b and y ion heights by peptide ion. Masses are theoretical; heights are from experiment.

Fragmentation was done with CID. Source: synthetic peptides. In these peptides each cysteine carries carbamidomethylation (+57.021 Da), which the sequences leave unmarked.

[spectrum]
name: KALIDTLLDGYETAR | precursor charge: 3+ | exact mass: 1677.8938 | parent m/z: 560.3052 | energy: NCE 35
# m/e	norm. int.	assignment
175.119	3.0	y1
238.627	2.0	y4^2+
246.156	11.0	y2
313.223	3.0	b3
320.158	9.0	y5^2+
347.204	38.0	y3
348.669	12.0	y6^2+
378.237	12.0	b7^2+
406.183	28.0	y7^2+
426.307	14.0	b4
434.779	37.0	b8^2+
462.725	15.0	y8^2+
476.246	100.0	y4
492.292	47.0	b9^2+
519.267	3.0	y9^2+
520.803	31.0	b10^2+
541.334	9.0	b5
569.791	2.0	y10^2+
602.335	60.0	b11^2+
627.304	5.0	y11^2+
639.310	26.0	y5
642.382	12.0	b6
666.856	36.0	b12^2+
683.846	2.0	y12^2+
696.331	42.0	y6
717.380	24.0	b13^2+
740.388	5.0	y13^2+
752.898	5.0	b14^2+
755.466	58.0	b7
775.907	1.0	y14^2+
811.358	46.0	y7
868.550	21.0	b8
924.442	6.0	y8
983.577	8.0	b9
1040.599	11.0	b10
1203.662	1.0	b11

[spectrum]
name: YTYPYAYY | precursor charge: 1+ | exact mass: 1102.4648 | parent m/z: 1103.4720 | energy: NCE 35
# m/e	norm. int.	assignment
416.182	1.1	y3
525.234	1.1	b4
579.245	1.1	y4
676.298	100.0	y5
688.298	4.2	b5
759.335	44.2	b6
839.361	43.2	y6
922.398	53.7	b7

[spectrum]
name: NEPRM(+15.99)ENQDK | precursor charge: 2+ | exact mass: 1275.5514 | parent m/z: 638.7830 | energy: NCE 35
# m/e	norm. int.	assignment
244.093	4.0	b2
262.140	4.0	y2
390.198	1.0	y3
444.187	3.0	b7^2+
468.714	1.0	y7^2+
497.247	2.0	b4
504.241	11.0	y4
508.217	12.0	b8^2+
517.240	100.0	y8^2+
565.730	5.0	b9^2+
581.761	5.0	y9^2+
644.282	1.0	b5
773.325	8.0	b6
780.319	2.0	y6
887.368	9.0	b7
1015.426	7.0	b8
1033.473	8.0	y8
1130.453	12.0	b9

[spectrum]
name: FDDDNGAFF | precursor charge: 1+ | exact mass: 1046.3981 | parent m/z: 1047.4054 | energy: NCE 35
# m/e	norm. int.	assignment
493.157	4.0	b4
555.256	4.0	y5
607.199	10.0	b5
664.221	7.0	b6
670.283	7.0	y6
735.258	52.0	b7
785.310	11.0	y7
882.326	100.0	b8
900.337	18.0	y8

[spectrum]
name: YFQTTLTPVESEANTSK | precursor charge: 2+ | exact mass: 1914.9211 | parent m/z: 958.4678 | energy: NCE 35
# m/e	norm. int.	assignment
439.198	3.0	b3
449.235	1.0	y4
520.273	2.0	y5
540.245	3.0	b4
641.293	5.0	b5
649.315	2.0	y6
736.347	25.0	y7
754.377	13.0	b6
803.402	9.0	y15^2+
855.425	17.0	b7
865.390	6.0	y8
1051.546	2.0	b9
1061.511	100.0	y10
1162.559	78.0	y11
1180.589	2.0	b10
1275.643	29.0	y12
1376.690	9.0	y13
1477.738	7.0	y14

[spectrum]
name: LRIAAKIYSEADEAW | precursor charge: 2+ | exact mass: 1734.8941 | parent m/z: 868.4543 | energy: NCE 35
# m/e	norm. int.	assignment
270.192	3.0	b2
276.134	3.0	y2
383.277	3.0	b3
405.177	1.0	y3
454.314	6.0	b4
520.204	2.0	y4
525.351	11.0	b5
573.338	3.0	b10^2+
591.241	2.0	y5
606.283	1.0	y10^2+
608.856	6.0	b11^2+
641.801	1.0	y11^2+
653.446	20.0	b6
666.370	18.0	b12^2+
677.320	4.0	y12^2+
720.284	4.0	y6
730.891	42.0	b13^2+
733.862	2.0	y13^2+
766.530	100.0	b7
807.316	6.0	y7
811.912	11.0	y14^2+
929.593	17.0	b8
970.379	9.0	y8
1016.625	6.0	b9
1083.463	5.0	y9
1145.668	10.0	b10
1211.558	3.0	y10
1216.705	7.0	b11
1282.595	2.0	y11
1331.732	14.0	b12
1353.632	1.0	y12
1460.774	7.0	b13
1466.716	2.0	y13
1531.812	3.0	b14

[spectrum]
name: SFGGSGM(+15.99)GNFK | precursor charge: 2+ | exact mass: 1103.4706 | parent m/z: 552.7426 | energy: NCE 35
# m/e	norm. int.	assignment
235.108	24.0	b2
292.129	8.0	b3
294.181	8.0	y2
349.151	3.0	b4
378.671	2.0	y7^2+
408.224	2.0	y3
436.183	47.0	b5
465.246	9.0	y4
509.227	10.0	y10^2+
612.281	3.0	y5
640.240	2.0	b7
669.302	16.0	y6
756.334	10.0	y7
811.304	6.0	b9
813.356	13.0	y8
870.377	100.0	y9
958.372	5.0	b10

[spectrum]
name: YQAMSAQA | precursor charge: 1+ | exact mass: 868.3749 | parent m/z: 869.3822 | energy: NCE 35
# m/e	norm. int.	assignment
292.129	4.0	b2
363.166	11.0	b3
376.183	3.0	y4
494.207	9.0	b4
507.223	9.0	y5
578.260	17.0	y6
581.239	10.0	b5
652.276	53.0	b6
780.334	100.0	b7

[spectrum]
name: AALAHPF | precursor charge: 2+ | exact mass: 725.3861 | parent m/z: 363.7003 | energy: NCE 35
# m/e	norm. int.	assignment
143.081	30.0	b2
256.166	13.0	b3
263.139	4.0	y2
292.663	28.0	y5^2+
327.203	3.0	b4
328.182	5.0	y6^2+
400.198	4.0	y3
464.262	3.0	b5
471.235	36.0	y4
584.319	100.0	y5
655.356	4.0	y6

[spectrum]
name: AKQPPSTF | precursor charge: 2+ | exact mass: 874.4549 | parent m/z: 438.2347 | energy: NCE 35
# m/e	norm. int.	assignment
166.086	17.0	y1
200.139	41.0	b2
267.134	9.0	y2
328.198	62.0	b3
354.166	4.0	y3
355.695	8.0	b7^2+
402.716	4.0	y7^2+
425.251	12.0	b4
451.219	17.0	y4
522.303	4.0	b5
548.271	100.0	y5
609.336	8.0	b6
676.330	55.0	y6
710.383	26.0	b7
804.425	1.0	y7

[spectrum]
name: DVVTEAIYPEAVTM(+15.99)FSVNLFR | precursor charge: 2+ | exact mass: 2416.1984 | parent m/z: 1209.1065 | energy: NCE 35
# m/e	norm. int.	assignment
544.261	1.0	b5
549.314	9.0	y4
615.298	8.0	b6
648.383	3.0	y5
728.383	14.0	b7
735.415	7.0	y6
845.419	3.0	y14^2+
882.483	8.0	y7
891.446	21.0	b8
1029.519	4.0	y8
1052.525	3.0	y18^2+
1102.059	1.0	y19^2+
1117.541	1.0	b10
1130.566	16.0	y9
1188.578	3.0	b11
1229.635	5.0	y10
1287.647	5.0	b12
1300.672	4.0	y11
1388.694	1.0	b13
1429.714	1.0	y12
1526.767	100.0	y13
1535.730	3.0	b14
1682.798	4.0	b15
1689.830	34.0	y14
1769.830	1.0	b16
1802.915	4.0	y15
1868.899	3.0	b17
1873.952	2.0	y16

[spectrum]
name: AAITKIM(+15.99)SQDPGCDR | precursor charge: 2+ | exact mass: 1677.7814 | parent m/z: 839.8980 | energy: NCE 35
# m/e	norm. int.	assignment
357.213	3.0	b4
485.308	2.0	b5
586.803	2.0	b11^2+
598.392	7.0	b6
604.251	100.0	y5
661.795	3.0	y11^2+
712.319	5.0	y12^2+
719.278	7.0	y6
745.428	4.0	b7
768.861	2.0	y13^2+
804.379	2.0	y14^2+
934.368	8.0	y8
960.518	4.0	b9
1075.545	59.0	b10
1081.404	10.0	y9
1194.488	9.0	y10
1322.583	1.0	y11
1504.677	3.0	b14

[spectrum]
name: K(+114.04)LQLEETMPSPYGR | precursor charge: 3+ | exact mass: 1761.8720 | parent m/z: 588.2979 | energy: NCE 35
# m/e	norm. int.	assignment
246.632	1.0	y4^2+
338.674	34.0	y6^2+
356.229	2.0	b2
395.204	1.0	y3
404.195	4.0	y7^2+
428.232	1.0	b6^2+
454.718	2.0	y8^2+
478.756	8.0	b7^2+
484.288	2.0	b3
492.257	10.0	y4
519.240	1.0	y9^2+
544.276	81.0	b8^2+
579.289	6.0	y5
636.319	3.0	b10^2+
640.303	2.0	y11^2+
676.341	100.0	y6
704.332	2.0	y12^2+
726.414	2.0	b5
794.887	1.0	b13^2+
807.382	2.0	y7
855.457	2.0	b6
956.505	5.0	b7
1087.545	10.0	b8

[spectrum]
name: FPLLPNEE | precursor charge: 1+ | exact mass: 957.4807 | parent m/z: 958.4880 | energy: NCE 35
# m/e	norm. int.	assignment
358.213	4.0	b3
391.146	4.0	y3
471.297	28.0	b4
488.199	100.0	y4
568.349	1.0	b5
601.283	21.0	y5
682.392	2.0	b6
714.367	2.0	y6
811.435	23.0	b7